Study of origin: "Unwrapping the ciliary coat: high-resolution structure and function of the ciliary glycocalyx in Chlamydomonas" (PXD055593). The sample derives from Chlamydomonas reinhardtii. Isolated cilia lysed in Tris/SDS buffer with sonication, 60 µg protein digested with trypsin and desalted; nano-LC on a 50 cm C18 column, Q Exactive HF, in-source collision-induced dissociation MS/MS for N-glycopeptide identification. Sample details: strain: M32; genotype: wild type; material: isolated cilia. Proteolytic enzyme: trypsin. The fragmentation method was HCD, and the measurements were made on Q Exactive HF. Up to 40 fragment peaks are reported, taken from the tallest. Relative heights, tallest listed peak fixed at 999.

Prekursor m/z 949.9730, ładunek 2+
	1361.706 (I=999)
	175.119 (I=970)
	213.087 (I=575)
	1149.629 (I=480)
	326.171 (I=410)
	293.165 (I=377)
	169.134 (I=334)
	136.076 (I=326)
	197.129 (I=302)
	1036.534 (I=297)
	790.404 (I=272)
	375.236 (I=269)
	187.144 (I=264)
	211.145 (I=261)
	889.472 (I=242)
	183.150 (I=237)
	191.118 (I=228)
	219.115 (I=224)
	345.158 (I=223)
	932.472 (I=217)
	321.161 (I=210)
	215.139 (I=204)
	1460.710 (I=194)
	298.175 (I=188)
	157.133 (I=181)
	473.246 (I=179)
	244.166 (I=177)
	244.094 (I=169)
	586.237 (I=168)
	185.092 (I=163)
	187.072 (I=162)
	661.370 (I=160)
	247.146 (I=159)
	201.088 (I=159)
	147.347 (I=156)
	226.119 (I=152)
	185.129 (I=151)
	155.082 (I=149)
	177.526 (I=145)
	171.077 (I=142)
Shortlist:
* FADGFPDLFVENATSIR, 0.99
Calculated monoisotopic mass: 1897.9210 Da
Error: +5.5 ppm
Protein match: ribose-phosphate diphosphokinase (CHLRE_09g394550v5, A0A2K3DD97)
Location: 68-84
Measured neutral mass: 1897.931 Da
Peak annotations: 175.12 = y1 | 191.12 = a2 | 219.12 = b2 | 244.09 = ADG internal | 326.17 = PDL internal | 375.24 = y3 | 661.37 = y6 | 790.40 = y7 | 889.47 = y8 | 1036.53 = y9 | 1149.63 = y10 | 1361.71 = y12